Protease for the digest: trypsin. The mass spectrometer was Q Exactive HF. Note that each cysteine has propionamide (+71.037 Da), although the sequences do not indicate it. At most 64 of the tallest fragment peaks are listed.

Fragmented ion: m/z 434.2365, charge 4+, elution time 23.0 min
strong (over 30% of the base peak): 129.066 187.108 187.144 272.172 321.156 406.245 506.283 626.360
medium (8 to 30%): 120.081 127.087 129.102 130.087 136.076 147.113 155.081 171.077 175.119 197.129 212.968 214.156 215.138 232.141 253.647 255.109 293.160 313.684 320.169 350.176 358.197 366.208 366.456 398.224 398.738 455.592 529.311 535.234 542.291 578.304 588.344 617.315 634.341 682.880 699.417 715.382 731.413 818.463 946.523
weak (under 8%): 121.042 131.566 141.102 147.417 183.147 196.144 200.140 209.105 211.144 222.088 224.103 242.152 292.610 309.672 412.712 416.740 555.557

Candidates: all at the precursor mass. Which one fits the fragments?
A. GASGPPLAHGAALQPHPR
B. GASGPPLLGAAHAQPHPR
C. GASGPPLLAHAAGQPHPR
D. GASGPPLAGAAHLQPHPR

(A)

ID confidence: confident
Peak assignments: y1 (175.119), y2 (272.172), y4 (506.283), y4 2+ (253.647), y5 (634.341), y7 (818.463), y9 (946.523), y10 2+ (542.291), y13 2+ (682.880), y13 3+ (455.592), y14 2+ (731.413), b2 (129.066), y5-NH3 (617.315), b4-H2O (255.109)